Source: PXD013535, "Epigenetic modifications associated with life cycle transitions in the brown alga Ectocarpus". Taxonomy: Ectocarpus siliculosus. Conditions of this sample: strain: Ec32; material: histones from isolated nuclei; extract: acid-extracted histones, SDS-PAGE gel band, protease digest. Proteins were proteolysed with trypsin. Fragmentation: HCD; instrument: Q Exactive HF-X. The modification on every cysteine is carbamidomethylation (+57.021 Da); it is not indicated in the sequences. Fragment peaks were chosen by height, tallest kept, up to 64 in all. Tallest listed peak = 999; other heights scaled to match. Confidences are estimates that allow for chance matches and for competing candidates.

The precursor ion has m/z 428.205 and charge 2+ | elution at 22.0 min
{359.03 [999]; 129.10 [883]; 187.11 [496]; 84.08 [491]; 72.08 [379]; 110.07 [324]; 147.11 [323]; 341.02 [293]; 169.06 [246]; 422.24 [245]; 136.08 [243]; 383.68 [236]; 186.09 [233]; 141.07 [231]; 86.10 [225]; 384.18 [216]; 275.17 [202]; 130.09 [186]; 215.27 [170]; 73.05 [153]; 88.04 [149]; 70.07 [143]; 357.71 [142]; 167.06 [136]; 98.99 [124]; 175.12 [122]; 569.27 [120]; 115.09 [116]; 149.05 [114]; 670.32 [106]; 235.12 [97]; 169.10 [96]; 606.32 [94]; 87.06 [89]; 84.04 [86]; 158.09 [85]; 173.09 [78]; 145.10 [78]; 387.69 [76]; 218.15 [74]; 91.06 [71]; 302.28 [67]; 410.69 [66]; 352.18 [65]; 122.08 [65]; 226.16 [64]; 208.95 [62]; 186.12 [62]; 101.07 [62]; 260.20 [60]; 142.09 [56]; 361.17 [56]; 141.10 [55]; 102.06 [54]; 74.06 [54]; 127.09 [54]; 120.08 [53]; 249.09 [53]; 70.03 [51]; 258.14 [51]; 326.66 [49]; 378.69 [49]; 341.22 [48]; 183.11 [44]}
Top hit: ANTM[Oxidation]FGAK (confident, 99%)
Modifications: oxidation on M4
Molecular formula: C36H58N10O12S
Cleavages seen: 6 of 7
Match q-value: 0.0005
Source protein: ATP synthase subunit delta, chloroplastic (atpD, D1J796)
Protein positions: 2-9
Order not fixed by the main ion series: A1-N2
Peak assignments:
74.06,immonium T
84.08,immonium K-NH3
87.06,immonium N
120.08,immonium F
129.10,y1-H2O
130.09,y1-NH3
147.11,y1
158.09,a2
169.06,b2-NH3
186.09,b2
218.15,y2
258.14,y3-NH3
275.17,y3
326.66,y6-H2O^2
383.68,y7-H2O^2
384.18,y7-NH3^2
422.24,y4
569.27,y5
606.32,y6-CH4SO
670.32,y6